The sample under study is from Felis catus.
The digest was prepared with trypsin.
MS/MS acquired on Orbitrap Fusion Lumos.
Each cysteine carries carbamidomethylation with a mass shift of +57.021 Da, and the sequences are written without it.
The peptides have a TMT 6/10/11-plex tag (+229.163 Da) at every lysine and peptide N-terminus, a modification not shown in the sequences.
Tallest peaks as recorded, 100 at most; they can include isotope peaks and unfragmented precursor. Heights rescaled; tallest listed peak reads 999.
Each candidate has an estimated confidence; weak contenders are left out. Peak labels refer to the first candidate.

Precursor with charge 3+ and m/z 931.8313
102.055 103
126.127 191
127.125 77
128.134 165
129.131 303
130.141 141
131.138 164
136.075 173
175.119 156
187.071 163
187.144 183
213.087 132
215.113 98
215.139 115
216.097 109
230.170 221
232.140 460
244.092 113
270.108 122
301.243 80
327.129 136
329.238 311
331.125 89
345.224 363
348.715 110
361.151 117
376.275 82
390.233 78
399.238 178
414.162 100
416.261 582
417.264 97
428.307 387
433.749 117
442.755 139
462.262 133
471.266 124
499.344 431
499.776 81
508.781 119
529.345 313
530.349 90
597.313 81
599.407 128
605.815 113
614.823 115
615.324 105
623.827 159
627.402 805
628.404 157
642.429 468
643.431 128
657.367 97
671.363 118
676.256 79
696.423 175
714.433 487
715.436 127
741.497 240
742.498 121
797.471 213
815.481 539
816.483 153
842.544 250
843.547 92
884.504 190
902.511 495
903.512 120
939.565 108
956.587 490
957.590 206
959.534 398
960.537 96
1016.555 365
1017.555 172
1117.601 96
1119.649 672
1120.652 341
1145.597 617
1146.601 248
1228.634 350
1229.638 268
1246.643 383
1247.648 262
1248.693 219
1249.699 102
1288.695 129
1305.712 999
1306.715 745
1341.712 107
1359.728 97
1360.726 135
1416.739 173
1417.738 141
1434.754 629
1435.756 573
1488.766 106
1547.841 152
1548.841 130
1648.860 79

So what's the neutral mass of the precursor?
2792.472 Da, calculated as (m/z − 1.00728) × 3.

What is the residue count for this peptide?
Its length is 25 residues.

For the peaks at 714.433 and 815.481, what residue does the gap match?
With a residue mass of 101.048, threonine (T) matches the gap of 101.048.

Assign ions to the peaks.
175.119 y1 +R, 232.140 y2 +G, 345.224 y3 +I, 416.261 y4 +A, 529.345 y5 +L, 642.429 y6 +L, 741.497 y7 +V, 842.544 y8 +T, 956.587 y9 +N, 1119.649 y10 +Y, 1248.693 y11 +E, 1305.712 y12 +G, 1434.754 y13 +E, 1547.841 y14 +I, 329.238 b1 +V, 428.307 b2 +V, 499.344 b3 +A, 627.402 b4 +Q, 714.433 b5 +S, 815.481 b6 +T, 902.511 b7 +S, 959.534 b8 +G, 1016.555 b9 +G, 1145.597 b10 +E, 1246.643 b11 +T, 1359.728 b12 +I, 1488.766 b13 +E, 215.113 y2-NH3, 399.238 y4-NH3, 939.565 y9-NH3, 1288.695 y12-NH3, 1416.739 y13-H2O, 696.423 b5-H2O, 797.471 b6-H2O, 884.504 b7-H2O, 1228.634 b11-H2O, 1341.712 b12-H2O, 301.243 a1, 599.407 a4, 1117.601 a10, 187.071 internal GE, 187.144 internal TI-CO, 215.139 internal TI, 216.097 internal QS, 244.092 internal GGE, 331.125 internal SGGE, 102.055 immonium E, 136.075 immonium Y, 230.170 cleaved tag, 126.127 reporter, 127.125 reporter, 128.134 reporter, 129.131 reporter, 130.141 reporter, 131.138 reporter, 417.264 y4 M+1, 530.349 y5 M+1, 628.404 b4 M+1, 643.431 y6 M+1, 715.436 b5 M+1, 742.498 y7 M+1, 816.483 b6 M+1, 843.547 y8 M+1, 903.512 b7 M+1, 957.590 y9 M+1, 960.537 b8 M+1, 1017.555 b9 M+1, 1120.652 y10 M+1, 1146.601 b10 M+1, 1229.638 b11-H2O M+1, 1247.648 b11 M+1, 1249.699 y11 M+1, 1306.715 y12 M+1, 1360.726 b12 M+1, 1417.738 y13-H2O M+1, 1435.756 y13 M+1, 1548.841 y14 M+1

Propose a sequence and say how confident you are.
VVAQSTSGGETIEGEYNTVLLAIGR
Confidence in the match: confident
Competing matches: n/a

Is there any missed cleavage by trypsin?
None.